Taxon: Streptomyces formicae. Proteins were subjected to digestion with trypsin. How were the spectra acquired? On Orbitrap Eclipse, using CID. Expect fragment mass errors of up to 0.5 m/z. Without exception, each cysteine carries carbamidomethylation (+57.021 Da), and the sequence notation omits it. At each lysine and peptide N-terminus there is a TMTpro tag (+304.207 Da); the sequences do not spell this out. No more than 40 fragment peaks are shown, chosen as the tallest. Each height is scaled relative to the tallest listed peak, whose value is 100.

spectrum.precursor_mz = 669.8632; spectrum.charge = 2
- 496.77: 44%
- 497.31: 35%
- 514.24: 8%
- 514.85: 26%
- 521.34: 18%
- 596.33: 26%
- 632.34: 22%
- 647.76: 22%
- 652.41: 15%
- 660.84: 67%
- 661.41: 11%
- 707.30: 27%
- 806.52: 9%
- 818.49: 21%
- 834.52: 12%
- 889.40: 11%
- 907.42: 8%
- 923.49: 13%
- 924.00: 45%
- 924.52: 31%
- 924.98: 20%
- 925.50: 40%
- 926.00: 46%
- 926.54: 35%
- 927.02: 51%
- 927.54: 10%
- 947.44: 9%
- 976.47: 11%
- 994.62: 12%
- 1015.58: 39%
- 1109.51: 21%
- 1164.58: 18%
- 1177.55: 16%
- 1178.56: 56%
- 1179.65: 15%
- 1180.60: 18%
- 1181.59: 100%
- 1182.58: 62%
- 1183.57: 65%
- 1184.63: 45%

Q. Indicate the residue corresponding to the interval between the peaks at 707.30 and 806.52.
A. The residue matching the gap of 99.22 is valine (V), residue mass 99.07.

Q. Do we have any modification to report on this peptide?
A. No.

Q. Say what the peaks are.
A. 632.34 -> y6; 818.49 -> y8 +GE; 947.44 -> y9 +E; 521.34 -> b2 +SE; 707.30 -> b4 +GE; 806.52 -> b5 +V; 907.42 -> b6 +T; 994.62 -> b7 +S; 1164.58 -> b9 +LG; 889.40 -> b6-H2O; 976.47 -> b7-H2O; 660.84 -> prec-H2O²⁺

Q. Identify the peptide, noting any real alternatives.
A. SEGEVTSLGR
How sure: secure, 99%

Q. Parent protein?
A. Putative secreted protein (KY5_2957, A0A291Q915), residues 262 to 271.